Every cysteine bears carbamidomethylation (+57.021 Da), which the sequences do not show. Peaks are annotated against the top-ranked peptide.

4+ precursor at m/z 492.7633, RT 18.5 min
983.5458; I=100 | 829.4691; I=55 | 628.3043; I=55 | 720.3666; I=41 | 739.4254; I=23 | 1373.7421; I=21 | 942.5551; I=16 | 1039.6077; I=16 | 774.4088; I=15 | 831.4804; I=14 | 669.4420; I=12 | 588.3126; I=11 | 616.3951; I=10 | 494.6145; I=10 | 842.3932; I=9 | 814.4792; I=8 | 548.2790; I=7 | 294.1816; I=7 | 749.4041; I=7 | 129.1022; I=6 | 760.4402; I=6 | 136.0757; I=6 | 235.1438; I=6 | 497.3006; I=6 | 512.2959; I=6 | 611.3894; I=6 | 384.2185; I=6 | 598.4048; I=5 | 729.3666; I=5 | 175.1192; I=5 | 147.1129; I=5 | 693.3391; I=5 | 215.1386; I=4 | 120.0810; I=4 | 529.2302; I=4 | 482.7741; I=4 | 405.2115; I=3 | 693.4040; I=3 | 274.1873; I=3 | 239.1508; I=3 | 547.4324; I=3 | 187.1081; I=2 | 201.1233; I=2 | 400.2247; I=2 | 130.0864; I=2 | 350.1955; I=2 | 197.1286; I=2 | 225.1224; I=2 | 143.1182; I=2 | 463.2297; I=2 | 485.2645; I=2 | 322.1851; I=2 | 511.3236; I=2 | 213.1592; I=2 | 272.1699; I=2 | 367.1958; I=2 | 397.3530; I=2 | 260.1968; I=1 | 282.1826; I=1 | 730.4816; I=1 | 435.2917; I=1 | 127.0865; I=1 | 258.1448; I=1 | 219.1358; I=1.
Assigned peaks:
147.1129	y1 +K
598.4048	y5
669.4420	y6 +A
829.4691	y7 +C
942.5551	y8 +L
1039.6077	y9 +P
628.3043	b5
842.3932	b7 +VD
129.1022	y1-H2O
130.0864	y1-NH3
239.1508	b2-NH3
120.0810	b2-NH3++
Possible identities: {"VRQEDVDSPLCAVRPVK": 0.99}
Modified residues: only the fixed ones | Formula: C83H142N26O27S | Monoisotopic mass: 1967.0258 Da | Mass error: -0.9 ppm | Explained intensity: 33% | From protein: ATP synthase gamma chain, chloroplastic (ATPC, P12113) | Location: 93-109 | Measured neutral mass: 1967.024 Da | Order taken from the database: V1-D5, V6-D7, V13-V16

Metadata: The sample under study is from Chlamydomonas reinhardtii. The sample: material: cells, membrane-enriched pellet; treatment: control (UV-B blocked); time: 16 h; medium: High Salt Medium. Proteolysis: trypsin. Data were collected on Q Exactive HF.